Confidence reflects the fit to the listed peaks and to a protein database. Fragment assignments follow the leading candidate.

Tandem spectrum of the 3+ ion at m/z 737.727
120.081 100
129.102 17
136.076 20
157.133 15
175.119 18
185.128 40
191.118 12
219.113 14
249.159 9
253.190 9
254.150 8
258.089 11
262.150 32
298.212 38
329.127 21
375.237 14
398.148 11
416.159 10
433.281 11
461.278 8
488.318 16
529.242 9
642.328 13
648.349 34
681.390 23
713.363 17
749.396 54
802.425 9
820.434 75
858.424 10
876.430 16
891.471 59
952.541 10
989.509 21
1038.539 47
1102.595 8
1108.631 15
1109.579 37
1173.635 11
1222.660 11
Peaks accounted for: 120.081: immonium F | 136.076: immonium Y | 157.133: a2+ | 175.119: y1+ | 185.128: b2+ | 191.118: internal AF-CO | 219.113: internal AF | 258.089: internal PC[Carbamidomethyl] | 262.150: y2+ | 298.212: b3+ | 329.127: internal PC[Carbamidomethyl]A | 375.237: y3+ | 416.159: internal PC[Carbamidomethyl]AS | 433.281: a4+ | 461.278: b4+ | 488.318: y4+ | 529.242: internal PC[Carbamidomethyl]ASL | 642.328: internal PC[Carbamidomethyl]ASLL | 648.349: y5+ | 749.396: y6+ | 802.425: y7-H2O+ | 820.434: y7+ | 858.424: b8-H2O+ | 876.430: b8+ | 891.471: y8+ | 989.509: b9+ | 1038.539: y9+ | 1102.595: b10+ | 1109.579: y10+ | 1173.635: b11+ | 1222.660: y11+
Sequences that fit:
1) LALYPC[Carbamidomethyl]ASLLAFAATC[Carbamidomethyl]LLSR - 99%
Calculated monoisotopic mass: 2210.1592 Da; Matched intensity: 87%; Bonds covered: 15 of 19; Source protein: Endosomal/lysosomal proton channel TMEM175 (Tmem175, Q9CXY1); Residues: 420-439; Order not fixed by the main ion series: L1-A2, P5-S8

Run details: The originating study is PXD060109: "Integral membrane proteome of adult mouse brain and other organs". The sample under study is from Mus musculus. Sample conditions: genotype: wild type; material: kidney; extract: integral membrane fraction (carbonate-extracted); time: adult. The peptides result from digestion with trypsin.